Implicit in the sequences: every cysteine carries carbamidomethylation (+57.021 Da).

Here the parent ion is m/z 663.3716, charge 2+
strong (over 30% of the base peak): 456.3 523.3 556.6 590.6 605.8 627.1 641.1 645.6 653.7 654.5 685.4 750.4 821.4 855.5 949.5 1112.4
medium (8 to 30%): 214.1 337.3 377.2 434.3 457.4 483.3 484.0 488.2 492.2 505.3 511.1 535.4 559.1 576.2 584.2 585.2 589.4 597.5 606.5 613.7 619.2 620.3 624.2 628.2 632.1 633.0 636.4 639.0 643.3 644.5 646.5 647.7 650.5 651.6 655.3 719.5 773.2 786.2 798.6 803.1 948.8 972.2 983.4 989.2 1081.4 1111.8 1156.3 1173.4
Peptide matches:
* MRAPELATPAIR - 0.55
Neutral mass: 1324.729 Da
Assigned peaks: y4+ or b4+ = 456.3; b5+ = 585.2; p-H2O++ = 654.5; b9-H2O+ = 949.5

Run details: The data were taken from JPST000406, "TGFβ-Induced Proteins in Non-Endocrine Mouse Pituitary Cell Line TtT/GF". The material is from Mus musculus. Recorded for this sample: strain: TtT/GF; material: cultured cells; silac mix: vehicle (light) and SB431542 TGFβ receptor I inhibitor (heavy); fraction: fraction 21. The protease used was trypsin. MS used: LTQ Orbitrap. The fragment scans are low resolution (about ±0.5 m/z).